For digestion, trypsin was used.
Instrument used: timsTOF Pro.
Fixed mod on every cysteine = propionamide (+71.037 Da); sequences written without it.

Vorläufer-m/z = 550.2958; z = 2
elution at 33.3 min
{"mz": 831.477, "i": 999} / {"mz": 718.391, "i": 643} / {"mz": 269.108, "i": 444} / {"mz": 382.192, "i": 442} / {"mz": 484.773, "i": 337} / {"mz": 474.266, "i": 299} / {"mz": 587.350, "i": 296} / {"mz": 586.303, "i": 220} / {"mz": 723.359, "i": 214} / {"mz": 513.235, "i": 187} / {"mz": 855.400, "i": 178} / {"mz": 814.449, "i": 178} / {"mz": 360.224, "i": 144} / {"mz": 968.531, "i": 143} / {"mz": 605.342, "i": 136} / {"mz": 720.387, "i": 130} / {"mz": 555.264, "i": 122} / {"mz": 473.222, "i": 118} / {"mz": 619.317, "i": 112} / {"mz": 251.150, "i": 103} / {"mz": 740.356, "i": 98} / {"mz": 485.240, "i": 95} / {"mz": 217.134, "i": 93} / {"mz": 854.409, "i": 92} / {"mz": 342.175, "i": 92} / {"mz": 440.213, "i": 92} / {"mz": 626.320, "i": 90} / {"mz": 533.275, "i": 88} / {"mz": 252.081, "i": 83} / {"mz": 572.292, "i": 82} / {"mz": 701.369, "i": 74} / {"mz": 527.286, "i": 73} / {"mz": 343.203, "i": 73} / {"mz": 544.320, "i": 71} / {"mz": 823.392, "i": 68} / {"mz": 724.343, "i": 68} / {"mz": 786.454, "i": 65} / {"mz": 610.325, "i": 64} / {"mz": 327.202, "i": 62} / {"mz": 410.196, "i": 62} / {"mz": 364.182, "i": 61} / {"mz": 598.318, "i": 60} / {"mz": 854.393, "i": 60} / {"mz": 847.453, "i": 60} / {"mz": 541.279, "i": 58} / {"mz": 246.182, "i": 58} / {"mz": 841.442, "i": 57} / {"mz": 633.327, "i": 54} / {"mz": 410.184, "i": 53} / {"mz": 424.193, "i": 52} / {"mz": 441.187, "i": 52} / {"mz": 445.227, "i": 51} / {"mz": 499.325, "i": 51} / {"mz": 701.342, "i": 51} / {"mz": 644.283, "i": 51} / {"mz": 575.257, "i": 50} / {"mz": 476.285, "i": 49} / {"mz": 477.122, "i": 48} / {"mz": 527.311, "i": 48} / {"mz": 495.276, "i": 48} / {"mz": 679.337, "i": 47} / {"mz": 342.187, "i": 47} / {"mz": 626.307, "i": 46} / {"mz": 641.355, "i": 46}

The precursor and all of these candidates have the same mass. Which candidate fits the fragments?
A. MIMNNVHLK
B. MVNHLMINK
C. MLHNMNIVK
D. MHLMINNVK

MHLMINNVK, candidate D. Tally of matched b and y ions: 2 for A, 2 for B, 6 for C and 14 for D.

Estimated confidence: very high
Assigned peaks: 246.18 y2 | 251.15 internal HL | 269.11 b2 | 342.18 internal INN | 343.20 y3-NH3 | 360.22 y3 | 364.18 b3-H2O | 382.19 b3 | 474.27 y4 | 484.77 y8^2 | 485.24 a4 | 495.28 internal HLMI | 513.24 b4 | 541.28 p-H2O^2 | 587.35 y5 | 598.32 a5 | 626.32 b5 | 701.37 y6-NH3 | 718.39 y6 | 740.36 b6 | 814.45 y7-NH3 | 831.48 y7 | 854.39 b7 | 968.53 y8